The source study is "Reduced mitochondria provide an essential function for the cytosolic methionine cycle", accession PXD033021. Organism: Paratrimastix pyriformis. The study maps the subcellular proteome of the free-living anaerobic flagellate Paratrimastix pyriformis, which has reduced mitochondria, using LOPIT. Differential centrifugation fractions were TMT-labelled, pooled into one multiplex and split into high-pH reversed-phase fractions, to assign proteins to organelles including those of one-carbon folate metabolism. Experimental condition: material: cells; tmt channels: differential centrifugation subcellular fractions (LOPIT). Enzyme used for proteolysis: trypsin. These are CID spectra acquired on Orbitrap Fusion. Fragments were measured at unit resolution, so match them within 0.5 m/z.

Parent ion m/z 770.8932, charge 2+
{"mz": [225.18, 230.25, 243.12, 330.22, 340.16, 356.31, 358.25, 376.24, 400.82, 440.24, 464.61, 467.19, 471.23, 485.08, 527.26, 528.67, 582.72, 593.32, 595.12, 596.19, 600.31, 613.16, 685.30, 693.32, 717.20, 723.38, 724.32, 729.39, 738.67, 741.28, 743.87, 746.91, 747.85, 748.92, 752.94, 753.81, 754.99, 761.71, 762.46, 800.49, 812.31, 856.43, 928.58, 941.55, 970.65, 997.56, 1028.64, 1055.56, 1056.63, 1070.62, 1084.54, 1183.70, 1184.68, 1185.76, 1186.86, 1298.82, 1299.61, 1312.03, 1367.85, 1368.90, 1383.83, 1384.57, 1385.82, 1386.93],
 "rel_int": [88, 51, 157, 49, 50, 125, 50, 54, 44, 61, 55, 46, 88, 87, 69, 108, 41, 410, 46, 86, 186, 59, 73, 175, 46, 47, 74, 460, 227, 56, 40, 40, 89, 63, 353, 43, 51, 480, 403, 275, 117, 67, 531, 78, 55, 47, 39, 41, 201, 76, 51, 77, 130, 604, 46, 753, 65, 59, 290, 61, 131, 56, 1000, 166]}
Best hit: [+229.1629]-QLEEAQQELSH [secure, 99%]
Formula: C62[13C]4H106N17[15N]O24 | Calculated mass: 1539.7732 Da | Precursor error: -0.9 ppm | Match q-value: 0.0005 | Protein: Pre-mRNA-processing factor 19 (PAPYR_1961, A0ABQ8UQH0) | Location: 51-61 | Observed mass: 1539.772 Da | Order not fixed by the main ion series: none
Assignments: 225.18 y2-H2O | 243.12 y2 | 330.22 a1 | 356.31 y3 | 358.25 b1 | 467.19 y4-H2O | 471.23 b2 | 485.08 y4 | 596.19 y5-NH3 | 600.31 b3 | 723.38 y6-H2O | 724.32 y6-NH3 | 729.39 b4 | 741.28 y6 | 761.71 parent-H2O++ | 800.49 b5 | 812.31 y7 | 928.58 b6 | 941.55 y8 | 1028.64 a7 | 1056.63 b7 | 1070.62 y9 | 1183.70 y10 | 1185.76 b8 | 1186.86 b8 M+1 | 1298.82 b9 | 1367.85 b10-H2O | 1368.90 b10-H2O M+1 | 1385.82 b10 | 1386.93 b10 M+1